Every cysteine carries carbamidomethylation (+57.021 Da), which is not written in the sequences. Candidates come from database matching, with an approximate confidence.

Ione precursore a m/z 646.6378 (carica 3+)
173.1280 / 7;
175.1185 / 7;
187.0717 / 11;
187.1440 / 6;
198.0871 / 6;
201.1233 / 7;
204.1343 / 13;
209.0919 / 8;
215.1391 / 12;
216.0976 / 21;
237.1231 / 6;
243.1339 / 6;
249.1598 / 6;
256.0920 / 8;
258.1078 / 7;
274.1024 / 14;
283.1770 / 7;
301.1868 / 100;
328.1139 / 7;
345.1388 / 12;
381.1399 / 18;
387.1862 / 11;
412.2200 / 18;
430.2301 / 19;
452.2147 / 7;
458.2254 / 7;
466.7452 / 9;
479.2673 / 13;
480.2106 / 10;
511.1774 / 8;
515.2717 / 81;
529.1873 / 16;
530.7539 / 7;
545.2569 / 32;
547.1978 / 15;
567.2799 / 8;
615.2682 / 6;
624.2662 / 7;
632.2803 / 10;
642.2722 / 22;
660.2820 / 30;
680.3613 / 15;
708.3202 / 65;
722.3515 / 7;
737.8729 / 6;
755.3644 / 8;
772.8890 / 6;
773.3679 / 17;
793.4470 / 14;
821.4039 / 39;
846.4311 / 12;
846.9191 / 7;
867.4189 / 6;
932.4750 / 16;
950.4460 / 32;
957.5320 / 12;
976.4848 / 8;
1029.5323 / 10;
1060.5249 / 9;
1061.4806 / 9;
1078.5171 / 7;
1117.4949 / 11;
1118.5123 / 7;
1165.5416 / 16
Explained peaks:
204.1343	y2 +GK
301.1868	y3 +P
430.2301	y4 +E
545.2569	y5 +D
708.3202	y6 +Y
821.4039	y7 +L
950.4460	y8 +E
1165.5416	y10 +SQ
274.1024	b3 +SGE
547.1978	b6 +GSE
660.2820	b7 +I
773.3679	b8 +L
1117.4949	b11 +SQE
283.1770	y3-H2O
412.2200	y4-H2O
1061.4806	y9-NH3
530.7539	y9-H2O^2
256.0920	b3-H2O
529.1873	b6-H2O
642.2722	b7-H2O
755.3644	b8-H2O
173.1280	internal-LS-CO
187.0717	internal-GE
198.0871	internal-SQ-H2O
201.1233	internal-LS
215.1391	internal-EI-CO
216.0976	internal-SQ
243.1339	internal-EI
258.1078	internal-QE
345.1388	internal-SQE
387.1862	internal-GSEI
458.2254	internal-LSQE
Assignment: SGEGSEILSQELYDEPGK - 99%
Elemental formula: C82H128N20O34 | Error: +0.7 ppm | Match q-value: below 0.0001 | Organism: Aquifex aeolicus | Neutral mass: 1936.892 Da | Residues whose order the peaks leave open: S1-E3, G4-E6, S9-Q10, G17-K18

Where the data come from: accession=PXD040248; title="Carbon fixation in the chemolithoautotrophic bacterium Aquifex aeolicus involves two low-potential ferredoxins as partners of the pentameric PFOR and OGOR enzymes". The analysed material came from Aquifex aeolicus. Sample conditions: strain: VF5; material: cells; medium: SME mineral medium with thiosulfate under H2/CO2; time: late exponential phase; extract: total protein extract (5% SDS), S-Trap digestion. Protease: trypsin. Measured on Q Exactive (HCD).